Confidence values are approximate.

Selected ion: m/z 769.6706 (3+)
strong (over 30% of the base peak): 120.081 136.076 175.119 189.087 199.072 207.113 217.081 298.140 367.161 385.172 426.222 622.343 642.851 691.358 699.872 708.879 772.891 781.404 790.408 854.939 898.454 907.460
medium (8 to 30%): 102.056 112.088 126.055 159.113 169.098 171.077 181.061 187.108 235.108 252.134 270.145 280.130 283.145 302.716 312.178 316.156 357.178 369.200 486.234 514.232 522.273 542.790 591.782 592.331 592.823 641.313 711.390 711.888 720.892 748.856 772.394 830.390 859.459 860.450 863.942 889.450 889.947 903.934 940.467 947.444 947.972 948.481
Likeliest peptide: ESVSFYNTVS[+79.9663]RPAS[+79.9663]PVGGHR (prob. 85%) or ESVS[+79.9663]FYNTVSRPAS[+79.9663]PVGGHR (prob. 5%) or ES[+79.9663]VSFYNTVSRPAS[+79.9663]PVGGHR (prob. 5%)
Bond coverage: 6 of 19
Annotated peaks (top candidate):
- a1, 102.056
- immonium R-NH3, 112.088
- immonium F, 120.081
- immonium Y, 136.076
- internal SV-CO, 159.113
- internal PA, 169.098
- y1, 175.119
- internal SV, 187.108
- a2, 189.087
- b2-H2O, 199.072
- internal SF-CO, 207.113
- b2, 217.081
- internal SF, 235.108
- b3-H2O, 298.140
- y2, 312.178
- y3, 369.200
- b4-H2O, 385.172
- y4, 426.222
- y11-H3PO4^2, 591.782
- y6, 622.343
- y12-H3PO4^2, 641.313
- y7-H3PO4, 691.358
- y14-H3PO4^2, 748.856
- y15-H3PO4^2, 830.390
- y9-H3PO4, 859.459
- y9-H3PO4 M+1, 860.450
- y16-H3PO4^2, 903.934
- y17-H3PO4^2, 947.444

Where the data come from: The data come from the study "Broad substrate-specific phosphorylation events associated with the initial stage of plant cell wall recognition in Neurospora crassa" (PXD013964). organism=Neurospora crassa. Conditions of this sample: strain: FGSC 2489; genotype: wild type; medium: Vogel's salts, pre-grown on 2% sucrose; treatment: glucomannodextrins; dose: 2 mM; time: 2 minute; extract: IMAC phosphopeptide enrichment. Acquisition instrument: Q Exactive.